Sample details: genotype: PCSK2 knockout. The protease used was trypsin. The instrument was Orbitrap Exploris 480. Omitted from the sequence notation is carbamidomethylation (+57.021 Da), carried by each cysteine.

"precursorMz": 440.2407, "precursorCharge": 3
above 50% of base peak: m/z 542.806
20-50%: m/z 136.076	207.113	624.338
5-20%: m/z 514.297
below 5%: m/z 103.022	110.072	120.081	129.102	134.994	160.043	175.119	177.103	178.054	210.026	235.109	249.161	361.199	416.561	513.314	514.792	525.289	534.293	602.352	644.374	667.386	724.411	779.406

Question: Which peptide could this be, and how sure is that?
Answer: {"AYGFRGPGPQLR": "99%"}

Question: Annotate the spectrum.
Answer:
* 120.081 = immonium F
* 136.076 = immonium Y
* 175.119 = y1
* 207.113 = a2
* 235.109 = b2
* 361.199 = int(GFR)
* 416.561 = y11^3
* 513.314 = y4
* 514.297 = y9^2
* 534.293 = y10-NH3^2
* 542.806 = y10^2
* 624.338 = y11^2
* 667.386 = y6
* 724.411 = y7